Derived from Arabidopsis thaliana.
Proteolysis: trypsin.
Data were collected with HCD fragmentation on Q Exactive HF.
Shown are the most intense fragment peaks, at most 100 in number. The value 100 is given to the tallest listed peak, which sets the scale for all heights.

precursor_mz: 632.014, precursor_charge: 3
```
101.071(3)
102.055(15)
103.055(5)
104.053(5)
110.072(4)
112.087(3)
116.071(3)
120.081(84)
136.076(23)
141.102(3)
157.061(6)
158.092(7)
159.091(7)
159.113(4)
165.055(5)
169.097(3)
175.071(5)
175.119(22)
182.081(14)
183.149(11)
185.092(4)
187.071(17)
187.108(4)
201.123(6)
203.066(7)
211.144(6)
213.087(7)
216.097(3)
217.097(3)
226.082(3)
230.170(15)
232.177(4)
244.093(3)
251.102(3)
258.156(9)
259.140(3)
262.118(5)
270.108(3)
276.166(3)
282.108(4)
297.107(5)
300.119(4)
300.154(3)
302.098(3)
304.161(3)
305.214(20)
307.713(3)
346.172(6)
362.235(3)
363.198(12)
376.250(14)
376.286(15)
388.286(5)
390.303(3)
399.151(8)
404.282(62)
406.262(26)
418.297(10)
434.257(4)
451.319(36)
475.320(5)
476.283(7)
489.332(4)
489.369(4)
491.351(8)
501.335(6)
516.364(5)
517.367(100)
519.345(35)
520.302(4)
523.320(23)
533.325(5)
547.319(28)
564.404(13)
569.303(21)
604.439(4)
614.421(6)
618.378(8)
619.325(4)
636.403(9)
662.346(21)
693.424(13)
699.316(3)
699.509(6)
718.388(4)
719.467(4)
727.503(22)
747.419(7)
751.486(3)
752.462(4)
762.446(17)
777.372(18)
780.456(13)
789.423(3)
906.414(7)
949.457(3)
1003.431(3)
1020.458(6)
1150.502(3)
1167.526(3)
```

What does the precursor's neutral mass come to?
The neutral mass is 1893.020 Da, from (m/z − 1.00728) × 3.

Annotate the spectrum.
102.055 (immonium E); 112.087 (immonium R-17); 120.081 (immonium F); 158.092 (y1-17); 175.119 (y1); 183.149 (internal-IP-28); 187.071 (internal-DA); 201.123 (internal-IS); 211.144 (internal-IP); 216.097 (internal-NE-28); 226.082 (internal-NE-18); 244.093 (internal-NE); 258.156 (y2-18); 259.140 (y2-17); 262.118 (internal-FN); 276.166 (y2); 300.154 (internal-DAI); 302.098 (internal-N[Deamidated]DA); 305.214 (intact tag); 346.172 (y3-17); 363.198 (y3); 376.286 (a1); 404.282 (b1); 476.283 (y4); 489.369 (a2); 517.367 (b2); 547.319 (y5); 614.421 (b3); 662.346 (y6); 699.509 (a4); 727.503 (b4); 777.372 (y7); 906.414 (y8); 1003.431 (y9-17); 1020.458 (y9); 1150.502 (y10-17); 1167.526 (y10)

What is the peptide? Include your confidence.
[TMTpro]-VIPIFNEN[Deamidated]DAISTR
ID confidence: firm, 99%
Not ruled out: none